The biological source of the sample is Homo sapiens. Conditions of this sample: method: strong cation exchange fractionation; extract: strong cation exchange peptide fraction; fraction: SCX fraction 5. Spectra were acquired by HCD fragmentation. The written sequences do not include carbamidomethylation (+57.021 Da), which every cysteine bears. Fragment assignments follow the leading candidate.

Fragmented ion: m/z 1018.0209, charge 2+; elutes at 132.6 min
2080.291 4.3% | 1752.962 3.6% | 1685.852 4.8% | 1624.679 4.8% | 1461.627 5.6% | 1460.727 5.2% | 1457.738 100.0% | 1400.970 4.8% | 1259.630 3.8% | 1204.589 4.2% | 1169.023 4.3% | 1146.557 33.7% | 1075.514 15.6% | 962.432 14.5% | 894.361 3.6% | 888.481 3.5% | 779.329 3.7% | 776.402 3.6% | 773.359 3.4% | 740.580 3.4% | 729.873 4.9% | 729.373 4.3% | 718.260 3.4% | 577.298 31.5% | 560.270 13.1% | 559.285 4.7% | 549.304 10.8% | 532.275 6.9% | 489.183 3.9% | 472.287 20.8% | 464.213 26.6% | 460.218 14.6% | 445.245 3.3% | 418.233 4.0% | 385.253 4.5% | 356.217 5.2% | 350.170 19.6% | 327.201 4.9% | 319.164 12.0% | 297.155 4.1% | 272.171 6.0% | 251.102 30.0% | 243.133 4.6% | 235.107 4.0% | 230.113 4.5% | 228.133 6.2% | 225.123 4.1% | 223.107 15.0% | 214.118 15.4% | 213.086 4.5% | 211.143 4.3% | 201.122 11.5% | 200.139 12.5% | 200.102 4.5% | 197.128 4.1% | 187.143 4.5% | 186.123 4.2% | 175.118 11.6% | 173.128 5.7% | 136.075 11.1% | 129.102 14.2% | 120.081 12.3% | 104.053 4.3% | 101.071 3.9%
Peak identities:
m/z 136.075: immonium Y
m/z 175.118: y1
m/z 186.123: int(VN-28)
m/z 200.139: int(NL-28)
m/z 211.143: int(LP)
m/z 214.118: int(VN)
m/z 223.107: a2
m/z 228.133: int(NL)
m/z 251.102: b2
m/z 327.201: int(VNL)
m/z 350.170: b3
m/z 385.253: y3
m/z 464.213: b4
m/z 472.287: y4
m/z 549.304: a5
m/z 559.285: b5-18
m/z 560.270: b5-17
m/z 577.298: b5
m/z 729.373: y13(2+)
m/z 729.873: y13(2+) M+1
m/z 888.481: b8
m/z 962.432: y8
m/z 1075.514: y9
m/z 1146.557: y10
m/z 1259.630: y11
m/z 1457.738: y13
Candidates:
1. SYVNLPTIALCNTDSPLR at M+1 (90%)
Modifications: only the fixed ones; Molecular formula: C88H144N24O29S; Cleavages seen: 11 of 17; Neutral mass: 2034.027 Da (M+1 peak)